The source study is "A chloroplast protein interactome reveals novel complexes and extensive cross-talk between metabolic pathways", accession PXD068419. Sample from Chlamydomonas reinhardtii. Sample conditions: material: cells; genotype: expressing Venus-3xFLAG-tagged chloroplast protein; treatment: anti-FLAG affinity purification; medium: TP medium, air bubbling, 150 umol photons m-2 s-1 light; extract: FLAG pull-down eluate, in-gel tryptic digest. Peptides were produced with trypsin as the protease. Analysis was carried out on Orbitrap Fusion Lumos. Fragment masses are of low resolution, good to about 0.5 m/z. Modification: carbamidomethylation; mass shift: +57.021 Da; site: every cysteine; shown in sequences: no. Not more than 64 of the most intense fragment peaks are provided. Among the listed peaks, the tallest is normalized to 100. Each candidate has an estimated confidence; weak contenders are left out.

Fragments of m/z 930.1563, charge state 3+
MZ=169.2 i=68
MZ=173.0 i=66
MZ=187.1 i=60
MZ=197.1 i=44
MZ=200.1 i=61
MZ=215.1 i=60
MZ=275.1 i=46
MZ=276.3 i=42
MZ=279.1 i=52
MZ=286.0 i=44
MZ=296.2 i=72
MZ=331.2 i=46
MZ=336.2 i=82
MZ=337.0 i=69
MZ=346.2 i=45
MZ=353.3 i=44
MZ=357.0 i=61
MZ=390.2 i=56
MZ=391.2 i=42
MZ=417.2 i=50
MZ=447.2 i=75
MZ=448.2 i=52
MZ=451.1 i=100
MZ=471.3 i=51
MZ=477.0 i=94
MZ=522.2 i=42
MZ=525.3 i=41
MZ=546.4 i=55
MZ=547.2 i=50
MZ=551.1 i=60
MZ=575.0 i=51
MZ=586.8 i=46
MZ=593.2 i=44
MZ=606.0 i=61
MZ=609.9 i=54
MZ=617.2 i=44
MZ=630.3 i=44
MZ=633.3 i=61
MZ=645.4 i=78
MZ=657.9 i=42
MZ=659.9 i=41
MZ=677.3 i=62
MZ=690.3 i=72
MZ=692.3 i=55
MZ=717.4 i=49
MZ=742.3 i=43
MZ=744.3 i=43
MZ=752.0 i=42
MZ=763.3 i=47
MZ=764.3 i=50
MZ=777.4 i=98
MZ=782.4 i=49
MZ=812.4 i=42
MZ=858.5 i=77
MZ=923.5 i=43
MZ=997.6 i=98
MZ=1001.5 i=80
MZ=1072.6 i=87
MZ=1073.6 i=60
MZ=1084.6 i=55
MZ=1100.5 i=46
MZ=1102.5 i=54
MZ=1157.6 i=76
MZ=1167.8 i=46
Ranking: {"DGYDVAAPYAREVVDAVGPVVVEAAKK": "almost certain"}
Calculated mass: 2787.4443 Da | Error: +1.0 ppm | Share of listed intensity explained: 25% | Measured neutral mass: 2787.447 Da | Residues whose order the peaks leave open: D1-G2, V5-A6, P8-D15, A16-V17, G18-V20
Peak annotations: 275.1 y2; 346.2 y3; 417.2 y4; 546.4 y5; 645.4 y6; 744.3 y7; 997.6 y10; 1167.8 y12; 1084.6 y21++; 173.0 b2; 336.2 b3; 451.1 b4; 692.3 b7; 1072.6 b21++